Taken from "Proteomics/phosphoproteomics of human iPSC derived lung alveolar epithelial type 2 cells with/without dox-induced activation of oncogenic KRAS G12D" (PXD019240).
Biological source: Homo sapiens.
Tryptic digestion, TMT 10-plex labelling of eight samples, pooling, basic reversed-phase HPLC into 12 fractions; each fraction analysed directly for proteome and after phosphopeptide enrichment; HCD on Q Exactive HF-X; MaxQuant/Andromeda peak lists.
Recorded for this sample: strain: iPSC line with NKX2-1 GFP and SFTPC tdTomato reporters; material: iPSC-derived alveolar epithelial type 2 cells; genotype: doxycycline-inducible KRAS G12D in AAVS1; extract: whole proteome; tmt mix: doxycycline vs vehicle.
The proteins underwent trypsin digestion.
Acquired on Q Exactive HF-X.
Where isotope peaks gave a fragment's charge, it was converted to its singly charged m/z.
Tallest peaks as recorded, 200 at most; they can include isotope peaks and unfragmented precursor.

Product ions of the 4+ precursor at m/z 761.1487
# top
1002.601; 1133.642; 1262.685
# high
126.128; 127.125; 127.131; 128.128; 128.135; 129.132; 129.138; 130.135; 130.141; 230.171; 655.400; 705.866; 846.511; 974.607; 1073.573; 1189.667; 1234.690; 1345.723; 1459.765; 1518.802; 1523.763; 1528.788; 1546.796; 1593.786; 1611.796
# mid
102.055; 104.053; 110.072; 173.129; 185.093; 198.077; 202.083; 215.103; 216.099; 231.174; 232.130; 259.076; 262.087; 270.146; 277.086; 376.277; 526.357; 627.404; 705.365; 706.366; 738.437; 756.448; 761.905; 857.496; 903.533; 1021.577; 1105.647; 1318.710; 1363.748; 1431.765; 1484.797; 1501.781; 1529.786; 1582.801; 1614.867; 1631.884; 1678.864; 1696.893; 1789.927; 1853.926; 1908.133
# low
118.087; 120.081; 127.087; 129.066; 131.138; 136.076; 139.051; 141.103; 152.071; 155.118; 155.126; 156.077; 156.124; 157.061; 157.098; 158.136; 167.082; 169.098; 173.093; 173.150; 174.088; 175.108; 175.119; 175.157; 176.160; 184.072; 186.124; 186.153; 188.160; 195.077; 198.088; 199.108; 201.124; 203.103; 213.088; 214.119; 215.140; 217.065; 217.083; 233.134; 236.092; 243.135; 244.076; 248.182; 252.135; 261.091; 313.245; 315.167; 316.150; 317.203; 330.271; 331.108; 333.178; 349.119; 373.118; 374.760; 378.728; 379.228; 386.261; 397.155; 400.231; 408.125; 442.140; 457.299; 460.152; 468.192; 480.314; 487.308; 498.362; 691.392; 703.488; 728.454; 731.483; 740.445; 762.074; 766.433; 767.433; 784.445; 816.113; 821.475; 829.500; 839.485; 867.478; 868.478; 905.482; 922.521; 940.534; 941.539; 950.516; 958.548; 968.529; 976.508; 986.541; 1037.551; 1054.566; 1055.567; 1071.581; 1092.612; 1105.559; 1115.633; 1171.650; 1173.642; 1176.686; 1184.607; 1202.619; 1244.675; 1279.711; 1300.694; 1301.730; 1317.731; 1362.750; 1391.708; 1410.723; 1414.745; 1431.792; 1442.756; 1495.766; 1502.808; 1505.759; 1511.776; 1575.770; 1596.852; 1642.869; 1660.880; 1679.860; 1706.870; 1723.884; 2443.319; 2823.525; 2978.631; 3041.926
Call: (tmt)-SGK(tmt)DGVMEM(ox)NSIEPAK(tmt)ETTTNV
Reliability: 99%
Modifications: a TMT 6/10/11-plex tag on the N-terminus, a TMT 6/10/11-plex tag on K3, oxidation on M9 and a TMT 6/10/11-plex tag on K16 | Chemical formula: C119[13C]12H220N29[15N]3O45S2 | Precursor error: -0.3 ppm | Protein's organism: Homo sapiens | Precursor neutral mass: 3040.566 Da
Peaks accounted for:
118.087 y1+
232.130 y2+
333.178 y3+
1021.577 y7+
1092.612 y8+
1189.667 y9+
1318.710 y10+
1431.792 y11+
317.203 b1+
731.483 b3+
846.511 b4+
903.533 b5+
1002.601 b6+
1133.642 b7+
1262.685 b8+
705.365 b9++
1523.763 b10+
1723.884 b12+
214.119 y2-H2O+
215.103 y2-NH3+
315.167 y3-H2O+
316.150 y3-NH3+
1171.650 y9-H2O+
1300.694 y10-H2O+
1614.867 y13-H2O+
1115.633 b7-H2O+
1244.675 b8-H2O+
1345.723 b9-CH4SO+
1391.708 b9-H2O+
1459.765 b10-CH4SO+
1505.759 b10-H2O+
1546.796 b11-CH4SO+
2443.319 b17-CH4SO+
703.488 a3+
974.607 a6+
1105.647 a7+
1234.690 a8+
1495.766 a10+
141.103 int PA-CO
157.098 int GV
169.098 int PA
173.129 int SI-CO
174.088 int NS-CO
175.108 int TT-CO
184.072 int NS-H2O
185.093 int TT-H2O
198.088 int TN-H2O
201.124 int SI
202.083 int NS
203.103 int TT
215.140 int IE-CO
216.099 int TN
243.135 int IE
259.076 int EM(ox)-H2O
261.091 int ME
262.087 int M(ox)N
277.086 int EM(ox)
331.108 int M(ox)NS-H2O
349.119 int M(ox)NS
408.125 int MEM(ox)
487.308 int K(tmt)E
526.357 int PAK(tmt)
655.400 int EPAK(tmt)
756.448 int PAK(tmt)ET
857.496 int PAK(tmt)ETT
102.055 imm(E)
104.053 imm(M)
230.171 intact tag
126.128 reporter
127.125 reporter
127.131 reporter
128.128 reporter
128.135 reporter
129.132 reporter
129.138 reporter
130.135 reporter
130.141 reporter
131.138 reporter
231.174 intact tag M+1
233.134 y2+ M+1